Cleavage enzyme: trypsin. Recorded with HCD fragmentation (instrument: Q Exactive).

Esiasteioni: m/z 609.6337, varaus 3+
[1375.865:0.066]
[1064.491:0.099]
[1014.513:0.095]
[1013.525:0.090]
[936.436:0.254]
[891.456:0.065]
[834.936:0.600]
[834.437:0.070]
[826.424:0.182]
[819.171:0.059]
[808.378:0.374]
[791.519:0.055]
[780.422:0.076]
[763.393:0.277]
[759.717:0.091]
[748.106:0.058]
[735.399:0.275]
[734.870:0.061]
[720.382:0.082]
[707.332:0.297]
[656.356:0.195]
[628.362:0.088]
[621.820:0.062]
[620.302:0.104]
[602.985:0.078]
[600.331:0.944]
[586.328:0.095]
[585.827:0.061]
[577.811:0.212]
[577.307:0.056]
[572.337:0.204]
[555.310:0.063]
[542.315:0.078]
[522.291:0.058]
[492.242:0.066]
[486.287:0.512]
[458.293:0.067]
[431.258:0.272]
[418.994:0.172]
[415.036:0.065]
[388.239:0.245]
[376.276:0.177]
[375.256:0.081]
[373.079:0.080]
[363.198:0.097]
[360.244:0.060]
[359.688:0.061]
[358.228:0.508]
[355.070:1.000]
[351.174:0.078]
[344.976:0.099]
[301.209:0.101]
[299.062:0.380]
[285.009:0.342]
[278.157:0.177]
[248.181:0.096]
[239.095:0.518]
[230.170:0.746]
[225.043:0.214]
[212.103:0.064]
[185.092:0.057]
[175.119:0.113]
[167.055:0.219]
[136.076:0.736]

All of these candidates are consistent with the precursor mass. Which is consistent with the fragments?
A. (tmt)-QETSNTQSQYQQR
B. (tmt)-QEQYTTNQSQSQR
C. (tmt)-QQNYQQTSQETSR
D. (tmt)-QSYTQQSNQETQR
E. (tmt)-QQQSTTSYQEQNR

C fits best. The counts of b and y ions that match are 2 for A, 2 for B, 13 for C, 2 for D and 3 for E.

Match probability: 99%
Matched peaks:
136.076 imm Y
175.119 y1
230.170 cleaved tag
358.228 b1
363.198 y3
458.293 a2
486.287 b2
492.242 y4
572.337 a3
600.331 b3
620.302 y5
707.332 y6
735.399 a4
763.393 b4
808.378 y7
891.456 b5
936.436 y8
1064.491 y9